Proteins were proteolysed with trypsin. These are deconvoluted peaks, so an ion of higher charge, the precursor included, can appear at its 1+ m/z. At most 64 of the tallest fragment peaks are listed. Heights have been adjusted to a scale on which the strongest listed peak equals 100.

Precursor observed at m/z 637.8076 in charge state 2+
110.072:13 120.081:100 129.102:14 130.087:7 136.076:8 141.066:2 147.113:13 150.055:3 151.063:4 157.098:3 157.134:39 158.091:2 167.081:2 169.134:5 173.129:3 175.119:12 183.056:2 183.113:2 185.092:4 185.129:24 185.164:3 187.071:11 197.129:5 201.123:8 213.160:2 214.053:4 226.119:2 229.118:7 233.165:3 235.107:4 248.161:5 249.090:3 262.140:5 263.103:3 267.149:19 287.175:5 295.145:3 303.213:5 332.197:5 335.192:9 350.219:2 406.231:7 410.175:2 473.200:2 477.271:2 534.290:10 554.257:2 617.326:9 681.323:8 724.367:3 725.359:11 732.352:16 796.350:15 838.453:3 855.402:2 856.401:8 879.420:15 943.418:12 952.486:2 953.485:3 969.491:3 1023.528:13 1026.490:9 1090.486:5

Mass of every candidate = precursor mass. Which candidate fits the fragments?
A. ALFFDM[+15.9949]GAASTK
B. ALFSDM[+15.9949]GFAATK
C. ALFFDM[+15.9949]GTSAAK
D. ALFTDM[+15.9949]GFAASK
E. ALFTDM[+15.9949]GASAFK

A, namely ALFFDM[+15.9949]GAASTK.

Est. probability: 99%
Annotated peaks:
| m/z | ion |
|---|---|
| 120.081 | immonium F |
| 129.102 | y1-H2O |
| 130.087 | y1-NH3 |
| 147.113 | y1 |
| 157.134 | a2 |
| 185.129 | b2 |
| 235.107 | internal FD-CO |
| 248.161 | y2 |
| 263.103 | internal FD |
| 267.149 | internal FF-CO |
| 295.145 | internal FF |
| 332.197 | b3 |
| 335.192 | y3 |
| 406.231 | y4 |
| 477.271 | y5 |
| 534.290 | y6 |
| 617.326 | y7-CH4SO |
| 681.323 | y7 |
| 732.352 | y8-CH4SO |
| 796.350 | y8 |
| 879.420 | y9-CH4SO |
| 943.418 | y9 |
| 1026.490 | y10-CH4SO |
| 1090.486 | y10 |